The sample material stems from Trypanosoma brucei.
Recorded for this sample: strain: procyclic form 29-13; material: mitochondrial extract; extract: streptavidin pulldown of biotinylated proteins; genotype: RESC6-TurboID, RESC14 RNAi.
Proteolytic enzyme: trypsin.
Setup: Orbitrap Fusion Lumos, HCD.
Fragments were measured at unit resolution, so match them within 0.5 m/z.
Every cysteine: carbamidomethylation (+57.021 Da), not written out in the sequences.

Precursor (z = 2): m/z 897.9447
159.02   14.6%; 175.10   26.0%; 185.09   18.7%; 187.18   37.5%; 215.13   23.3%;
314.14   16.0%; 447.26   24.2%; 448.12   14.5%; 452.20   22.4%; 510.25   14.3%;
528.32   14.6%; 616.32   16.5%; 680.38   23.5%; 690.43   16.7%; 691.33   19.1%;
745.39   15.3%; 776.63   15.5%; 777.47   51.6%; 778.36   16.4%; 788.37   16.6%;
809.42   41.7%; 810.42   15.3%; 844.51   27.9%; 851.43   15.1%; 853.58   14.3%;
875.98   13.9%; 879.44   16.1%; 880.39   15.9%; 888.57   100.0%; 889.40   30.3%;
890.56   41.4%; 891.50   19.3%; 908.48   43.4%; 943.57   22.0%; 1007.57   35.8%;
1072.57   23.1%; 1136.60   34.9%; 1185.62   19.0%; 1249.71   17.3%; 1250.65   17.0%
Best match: TLTTELEVVEGM(+15.99)SVDR (confidence 0.99)
Modified residues: oxidation on M12 | Chemical formula: C74H127N19O30S | Precursor error: +1.8 ppm | Cleavages seen: 8 of 15 | Measured neutral mass: 1793.875 Da | Residues the ladder does not order: T1-L2, T3-E5, G11-D15
Identified fragments:
| m/z | ion |
|---|---|
| 175.10 | y1 |
| 680.38 | y6 |
| 809.42 | y7 |
| 908.48 | y8 |
| 1007.57 | y9 |
| 1136.60 | y10 |
| 1249.71 | y11 |
| 215.13 | b2 |
| 788.37 | b7 |
| 528.32 | b5-H2O |
| 187.18 | a2 |
| 888.57 | precursor-H2O²⁺ |
| 810.42 | y7 iso1 |
| 1250.65 | y11 iso1 |